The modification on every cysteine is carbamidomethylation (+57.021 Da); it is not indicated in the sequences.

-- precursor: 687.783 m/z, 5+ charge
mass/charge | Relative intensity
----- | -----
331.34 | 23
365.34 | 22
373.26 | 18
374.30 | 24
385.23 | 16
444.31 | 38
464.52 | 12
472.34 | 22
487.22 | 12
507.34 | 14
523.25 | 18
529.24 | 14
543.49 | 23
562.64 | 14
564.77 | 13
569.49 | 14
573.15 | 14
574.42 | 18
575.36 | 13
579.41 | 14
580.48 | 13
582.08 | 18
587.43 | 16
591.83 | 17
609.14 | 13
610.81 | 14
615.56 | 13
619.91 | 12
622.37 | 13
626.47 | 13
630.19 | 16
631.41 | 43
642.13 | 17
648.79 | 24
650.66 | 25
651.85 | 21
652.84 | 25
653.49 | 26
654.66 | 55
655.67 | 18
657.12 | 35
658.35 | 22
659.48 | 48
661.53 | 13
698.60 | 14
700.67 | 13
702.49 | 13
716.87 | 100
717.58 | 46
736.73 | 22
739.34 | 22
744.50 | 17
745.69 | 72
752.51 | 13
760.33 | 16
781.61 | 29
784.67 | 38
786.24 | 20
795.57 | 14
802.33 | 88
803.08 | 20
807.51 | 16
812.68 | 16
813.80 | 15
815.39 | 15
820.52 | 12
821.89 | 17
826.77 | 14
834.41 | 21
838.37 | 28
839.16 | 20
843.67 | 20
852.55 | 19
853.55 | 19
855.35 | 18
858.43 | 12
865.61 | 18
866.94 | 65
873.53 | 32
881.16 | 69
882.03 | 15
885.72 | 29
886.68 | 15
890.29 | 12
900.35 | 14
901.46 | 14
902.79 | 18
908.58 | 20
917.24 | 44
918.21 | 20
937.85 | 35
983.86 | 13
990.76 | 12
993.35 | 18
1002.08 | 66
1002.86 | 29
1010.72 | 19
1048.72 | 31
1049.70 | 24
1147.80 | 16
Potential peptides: {"EVVPRPRPGVTEATITGLEPGTEYTIQVIALK": "strong"}
Modifications: none
Calculated monoisotopic mass: 3433.8821 Da
Matched intensity: 31%
Stretches of unproven order: E1-E12, A13-T14, P20-E23, I26-Q27, A30-K32
Interpreted peaks: 331.34 is y3 | 444.31 is y4 | 543.49 is y5 | 659.48 is b12^2 | 745.69 is b14^2 | 784.67 is y7 | 802.33 is b15^2 | 852.55 is b16^2 | 866.94 is y16^2 | 881.16 is b17^2 | 885.72 is y8 | 886.68 is y8+i | 917.24 is y17^2 | 937.85 is b18^2 | 1002.08 is b19^2 | 1048.72 is y9 | 1049.70 is y9+i

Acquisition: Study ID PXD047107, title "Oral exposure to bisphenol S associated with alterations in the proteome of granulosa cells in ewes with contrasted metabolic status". Organism(s): Ovis aries. The sample: strain: Ile-de-France; material: granulosa cells from preovulatory follicles; fraction: gel band 1. Protease: trypsin. The instrument used was LTQ Orbitrap Velos. Low-resolution MS/MS; allow 0.5 m/z on fragment masses.